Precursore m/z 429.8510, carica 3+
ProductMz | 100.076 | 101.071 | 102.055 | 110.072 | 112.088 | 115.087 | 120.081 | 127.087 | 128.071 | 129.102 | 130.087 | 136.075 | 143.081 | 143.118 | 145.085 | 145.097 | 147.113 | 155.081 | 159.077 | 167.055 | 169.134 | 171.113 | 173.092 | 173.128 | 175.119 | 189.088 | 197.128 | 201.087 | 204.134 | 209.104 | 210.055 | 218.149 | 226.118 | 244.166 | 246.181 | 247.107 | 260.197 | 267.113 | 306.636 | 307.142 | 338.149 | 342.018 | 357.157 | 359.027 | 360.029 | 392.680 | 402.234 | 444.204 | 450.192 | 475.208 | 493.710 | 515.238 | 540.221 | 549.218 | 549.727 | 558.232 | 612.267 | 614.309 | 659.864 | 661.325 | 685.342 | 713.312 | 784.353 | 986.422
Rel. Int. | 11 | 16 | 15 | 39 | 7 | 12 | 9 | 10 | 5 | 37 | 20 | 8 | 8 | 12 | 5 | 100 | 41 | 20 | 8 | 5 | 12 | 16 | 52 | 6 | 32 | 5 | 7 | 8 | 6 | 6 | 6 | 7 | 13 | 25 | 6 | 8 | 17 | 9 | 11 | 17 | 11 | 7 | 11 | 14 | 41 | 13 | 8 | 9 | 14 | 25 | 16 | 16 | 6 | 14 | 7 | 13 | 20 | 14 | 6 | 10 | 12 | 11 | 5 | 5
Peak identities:
a2	145.10
b2	173.09
Imm-H	110.07
y1	175.12
y3	475.21
y4	612.27
b2-H2O	155.08
y8++	493.71
Imm-E	102.06
y7++	450.19
y6++	392.68
y9++	558.23
y5	713.31
y4++	306.64
y2	338.15
y5++	357.16
int AE	201.09
Imm-R-NH3	112.09
y6	784.35
y8	986.42
Potential peptides:
1. TAESDATHHM[+31.9898]R - fairly high, 90%
Modified residues: dioxidation on M10 | Monoisotopic mass: 1286.5310 Da | Matched intensity: 44% | Bond coverage: 9 of 10 | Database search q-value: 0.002 | Species: Caenorhabditis elegans | Order not shown by the fragments: T1-A2

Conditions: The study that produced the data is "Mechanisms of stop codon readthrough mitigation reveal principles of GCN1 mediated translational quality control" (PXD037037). Species listed for the study: Caenorhabditis elegans and Homo sapiens. Digestion enzyme: trypsin. Recorded with HCD fragmentation (instrument: Q Exactive HF).